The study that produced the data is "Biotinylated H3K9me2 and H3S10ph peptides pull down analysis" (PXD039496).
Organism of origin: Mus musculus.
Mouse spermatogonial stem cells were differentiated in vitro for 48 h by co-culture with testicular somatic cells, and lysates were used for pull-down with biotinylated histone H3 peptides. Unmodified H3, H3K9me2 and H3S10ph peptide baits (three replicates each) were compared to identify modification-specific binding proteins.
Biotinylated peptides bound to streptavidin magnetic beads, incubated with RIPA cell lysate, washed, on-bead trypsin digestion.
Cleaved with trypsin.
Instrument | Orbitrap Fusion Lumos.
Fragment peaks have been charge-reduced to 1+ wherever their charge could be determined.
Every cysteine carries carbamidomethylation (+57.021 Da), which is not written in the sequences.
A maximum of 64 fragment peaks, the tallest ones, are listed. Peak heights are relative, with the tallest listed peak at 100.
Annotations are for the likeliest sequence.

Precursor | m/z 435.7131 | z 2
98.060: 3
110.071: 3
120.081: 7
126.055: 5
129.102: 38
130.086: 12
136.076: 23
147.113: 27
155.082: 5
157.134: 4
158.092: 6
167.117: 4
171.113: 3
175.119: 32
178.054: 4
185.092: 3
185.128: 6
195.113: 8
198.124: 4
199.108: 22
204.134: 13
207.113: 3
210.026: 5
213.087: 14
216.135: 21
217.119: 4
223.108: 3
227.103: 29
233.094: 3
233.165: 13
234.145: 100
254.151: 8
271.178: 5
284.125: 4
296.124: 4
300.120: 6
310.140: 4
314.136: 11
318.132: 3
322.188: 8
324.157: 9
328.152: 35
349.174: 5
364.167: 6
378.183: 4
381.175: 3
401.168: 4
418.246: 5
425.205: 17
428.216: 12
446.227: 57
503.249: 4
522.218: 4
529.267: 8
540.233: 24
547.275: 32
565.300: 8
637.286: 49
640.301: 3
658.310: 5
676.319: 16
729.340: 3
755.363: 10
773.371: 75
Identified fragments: 129.102 [y1-H2O]; 130.086 [y1-NH3]; 147.113 [y1]; 167.117 [a2]; 171.113 [internal-TP-CO]; 185.092 [internal-PD-CO]; 195.113 [b2]; 199.108 [internal-TP]; 213.087 [internal-PD]; 216.135 [y2-H2O]; 217.119 [y2-NH3]; 227.103 [internal-PE]; 234.145 [y2]; 296.124 [internal-TPD-H2O]; 300.120 [internal-PDS]; 310.140 [internal-PET-H2O]; 314.136 [internal-TPD]; 324.157 [b3]; 328.152 [internal-PET]; 349.174 [y3]; 378.183 [y7-H2O(2+)]; 401.168 [internal-TPDS]; 425.205 [b4]; 428.216 [y4-H2O]; 446.227 [y4]; 529.267 [y5-H2O]; 540.233 [internal-PETPD]; 547.275 [y5]; 637.286 [b6]; 658.310 [y6-H2O]; 676.319 [y6]; 755.363 [y7-H2O]; 773.371 [y7]
Potential peptides: {"PPETPDSK": 0.99}
Mass error: -1.6 ppm | Backbone bonds with an ion: 7 of 7 | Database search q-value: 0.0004 | Cleavage: one end was not made by the enzyme